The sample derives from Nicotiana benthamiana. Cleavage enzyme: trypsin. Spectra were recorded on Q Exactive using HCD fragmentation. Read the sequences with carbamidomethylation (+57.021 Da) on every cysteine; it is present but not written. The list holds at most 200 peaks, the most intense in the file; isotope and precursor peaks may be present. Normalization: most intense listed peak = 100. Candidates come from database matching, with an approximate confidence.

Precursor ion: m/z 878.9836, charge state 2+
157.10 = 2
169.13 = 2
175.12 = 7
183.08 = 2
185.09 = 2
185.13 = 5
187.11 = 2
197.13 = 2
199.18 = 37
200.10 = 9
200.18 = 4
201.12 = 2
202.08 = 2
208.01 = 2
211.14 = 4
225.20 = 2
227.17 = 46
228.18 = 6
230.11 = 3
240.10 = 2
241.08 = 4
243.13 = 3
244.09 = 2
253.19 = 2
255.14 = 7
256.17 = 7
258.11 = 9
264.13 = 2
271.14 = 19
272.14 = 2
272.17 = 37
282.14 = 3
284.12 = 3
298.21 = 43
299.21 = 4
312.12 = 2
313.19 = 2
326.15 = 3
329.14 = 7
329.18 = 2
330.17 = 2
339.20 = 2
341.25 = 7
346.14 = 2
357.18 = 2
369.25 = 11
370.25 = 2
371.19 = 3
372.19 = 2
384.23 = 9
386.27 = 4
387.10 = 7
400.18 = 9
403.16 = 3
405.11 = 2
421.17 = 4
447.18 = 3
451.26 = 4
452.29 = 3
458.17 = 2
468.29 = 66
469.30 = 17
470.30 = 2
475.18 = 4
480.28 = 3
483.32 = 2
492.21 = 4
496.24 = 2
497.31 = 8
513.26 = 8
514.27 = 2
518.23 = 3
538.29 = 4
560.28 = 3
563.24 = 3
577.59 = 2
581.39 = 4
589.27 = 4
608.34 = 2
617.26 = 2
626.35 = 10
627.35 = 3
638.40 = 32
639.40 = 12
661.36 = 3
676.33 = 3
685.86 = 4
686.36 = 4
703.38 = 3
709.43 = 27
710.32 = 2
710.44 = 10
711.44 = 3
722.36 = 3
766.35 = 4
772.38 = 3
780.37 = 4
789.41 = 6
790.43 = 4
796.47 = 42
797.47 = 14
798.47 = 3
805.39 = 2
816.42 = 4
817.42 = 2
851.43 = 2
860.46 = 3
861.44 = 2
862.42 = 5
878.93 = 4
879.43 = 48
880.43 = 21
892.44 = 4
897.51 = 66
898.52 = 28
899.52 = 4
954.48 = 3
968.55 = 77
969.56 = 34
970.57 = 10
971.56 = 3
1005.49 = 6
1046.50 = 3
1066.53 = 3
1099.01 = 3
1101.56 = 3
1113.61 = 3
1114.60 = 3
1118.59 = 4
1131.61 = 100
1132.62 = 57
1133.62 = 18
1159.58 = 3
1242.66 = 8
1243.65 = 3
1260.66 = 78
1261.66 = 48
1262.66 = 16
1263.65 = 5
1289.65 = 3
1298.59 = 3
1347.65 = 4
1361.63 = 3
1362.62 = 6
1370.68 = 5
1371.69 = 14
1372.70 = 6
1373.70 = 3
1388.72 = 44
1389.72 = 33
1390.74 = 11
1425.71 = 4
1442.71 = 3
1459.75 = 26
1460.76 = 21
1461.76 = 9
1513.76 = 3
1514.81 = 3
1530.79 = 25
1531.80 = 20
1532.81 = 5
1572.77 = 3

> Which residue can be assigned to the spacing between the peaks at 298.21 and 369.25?
A difference of 71.04 is observed; it matches alanine (A), residue mass 71.04.

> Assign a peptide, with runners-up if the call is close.
LLAAQEYATSAGLPVPR
Confidence: 0.99

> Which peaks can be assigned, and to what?
169.13 (internal PV-28); 175.12 (y1); 185.13 (internal LA); 197.13 (internal PV); 199.18 (a2); 200.10 (internal AQ); 200.18 (a2 M+1); 211.14 (internal LP); 227.17 (b2); 228.18 (b2 M+1); 230.11 (internal QE-28); 240.10 (internal QE-18); 255.14 (y2-17); 256.17 (internal LAA); 258.11 (internal QE); 271.14 (internal AAQ); 272.14 (internal AAQ M+1); 272.17 (y2); 298.21 (b3); 299.21 (b3 M+1); 329.14 (internal AQE); 329.18 (internal SAGL); 339.20 (internal AGLP); 341.25 (a4); 369.25 (b4); 370.25 (b4 M+1); 384.23 (internal LAAQ); 400.18 (internal AAQE); 403.16 (internal QEY-18); 421.17 (internal QEY); 451.26 (y4-17); 468.29 (y4); 469.30 (y4 M+1); 470.30 (y4 M+2); 480.28 (b5-17); 497.31 (b5); 608.34 (b6-18); 626.35 (b6); 638.40 (y6); 639.40 (y6 M+1); 685.86 (y13-18(2+)); 686.36 (y13-18(2+) M+1); 709.43 (y7); 710.44 (y7 M+1); 711.44 (y7 M+2); 772.38 (b7-17); 789.41 (b7); 796.47 (y8); 797.47 (y8 M+1); 798.47 (y8 M+2); 897.51 (y9); 898.52 (y9 M+1); 899.52 (y9 M+2); 968.55 (y10); 969.56 (y10 M+1); 970.57 (y10 M+2); 1101.56 (b11-18); 1113.61 (y11-18); 1131.61 (y11); 1132.62 (y11 M+1); 1133.62 (y11 M+2); 1242.66 (y12-18); 1243.65 (y12-18 M+1); 1260.66 (y12); 1261.66 (y12 M+1); 1262.66 (y12 M+2); 1371.69 (y13-17); 1372.70 (y13-17 M+1); 1373.70 (y13-17 M+2); 1388.72 (y13); 1389.72 (y13 M+1); 1459.75 (y14); 1460.76 (y14 M+1); 1461.76 (y14 M+2); 1513.76 (y15-17); 1530.79 (y15); 1531.80 (y15 M+1); 1532.81 (y15 M+2)